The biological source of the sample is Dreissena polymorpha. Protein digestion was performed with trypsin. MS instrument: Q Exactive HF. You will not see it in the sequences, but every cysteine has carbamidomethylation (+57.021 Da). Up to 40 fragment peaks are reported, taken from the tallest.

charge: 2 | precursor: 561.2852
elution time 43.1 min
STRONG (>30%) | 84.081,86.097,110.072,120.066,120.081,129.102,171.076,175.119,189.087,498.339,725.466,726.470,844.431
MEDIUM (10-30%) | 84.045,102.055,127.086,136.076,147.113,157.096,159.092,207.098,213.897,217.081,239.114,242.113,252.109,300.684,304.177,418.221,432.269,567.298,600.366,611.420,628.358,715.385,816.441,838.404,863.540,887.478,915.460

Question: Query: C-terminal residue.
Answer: T (threonine).

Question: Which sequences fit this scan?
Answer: FRNPISEAST
Match confidence: 99%

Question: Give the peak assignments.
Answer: 84.045: immonium E-H2O, 86.097: immonium L/I, 102.055: y1-H2O, 120.066: y1, 120.081: immonium F, 189.087: y2-H2O, 207.098: y2, 304.177: b2, 418.221: b3, 600.366: a5, 628.358: b5, 715.385: b6, 816.441: a7, 844.431: b7, 887.478: a8, 915.460: b8

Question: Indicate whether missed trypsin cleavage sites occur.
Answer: 1 in total, after R2.

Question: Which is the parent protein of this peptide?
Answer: EF-hand domain-containing protein (DPMN_031890, A0A9D4RIF1), residues 696 to 705.

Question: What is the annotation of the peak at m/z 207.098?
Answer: At m/z 207.098: y2, corresponding to the last 2 residues (ST), charge 1+.

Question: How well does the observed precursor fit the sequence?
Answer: Theory gives m/z 561.2829; the error is then +4.1 ppm.